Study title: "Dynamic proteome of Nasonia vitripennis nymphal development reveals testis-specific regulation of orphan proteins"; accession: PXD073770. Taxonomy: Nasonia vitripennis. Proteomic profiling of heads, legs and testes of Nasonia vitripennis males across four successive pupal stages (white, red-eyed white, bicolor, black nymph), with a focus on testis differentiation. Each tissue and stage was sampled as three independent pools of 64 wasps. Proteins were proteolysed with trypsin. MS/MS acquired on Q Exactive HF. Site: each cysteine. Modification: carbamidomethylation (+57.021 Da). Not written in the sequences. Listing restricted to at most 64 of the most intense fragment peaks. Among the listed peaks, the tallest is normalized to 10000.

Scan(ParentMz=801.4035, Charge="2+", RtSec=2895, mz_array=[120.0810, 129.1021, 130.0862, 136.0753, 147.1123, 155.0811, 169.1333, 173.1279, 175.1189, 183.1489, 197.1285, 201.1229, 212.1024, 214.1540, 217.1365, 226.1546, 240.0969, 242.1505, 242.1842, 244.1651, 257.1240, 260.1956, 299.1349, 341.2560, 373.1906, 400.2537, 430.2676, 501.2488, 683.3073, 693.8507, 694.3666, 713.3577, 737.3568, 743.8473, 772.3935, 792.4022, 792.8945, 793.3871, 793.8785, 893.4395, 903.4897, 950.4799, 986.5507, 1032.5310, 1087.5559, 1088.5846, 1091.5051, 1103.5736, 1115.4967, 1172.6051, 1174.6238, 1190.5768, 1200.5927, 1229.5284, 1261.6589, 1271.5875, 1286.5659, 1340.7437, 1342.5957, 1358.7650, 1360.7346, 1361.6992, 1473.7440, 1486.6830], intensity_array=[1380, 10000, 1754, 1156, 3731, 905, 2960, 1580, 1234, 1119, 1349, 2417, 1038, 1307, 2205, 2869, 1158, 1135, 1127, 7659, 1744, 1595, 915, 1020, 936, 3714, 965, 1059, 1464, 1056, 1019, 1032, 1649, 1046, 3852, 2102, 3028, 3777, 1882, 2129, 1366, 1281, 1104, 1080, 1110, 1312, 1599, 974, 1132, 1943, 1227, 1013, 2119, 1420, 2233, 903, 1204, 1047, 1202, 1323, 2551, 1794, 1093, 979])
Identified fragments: 147.1123 y1 +K, 260.1956 y2 +L, 1091.5051 y9, 1190.5768 y10 +V, 737.3568 y12^2 +PW, 226.1546 b2 +KP, 1229.5284 b10, 1342.5957 b11 +L, 129.1021 y1-18, 130.0862 y1-17, 792.4022 p-18^2, 792.8945 p-17^2
Proposed peptide: KPWVCEENDALLK
Estimated confidence: secure, 99%
Next best: nothing close
Modifications: only the fixed ones
Mass error: +0.3 ppm
Cleavages seen: 7 of 12
Protein match: C-type lectin domain-containing protein (100119498, A0A7M7G1B6)
Likely interfering peptide: KIVSSTGALSLDSVPK [z=2] - 242.1842 b2, 244.1651 y2, 341.2560 b3, 430.2676 y4, 986.5507 y10, 1174.6238 y12, 1261.6589 y13, 1360.7346 y14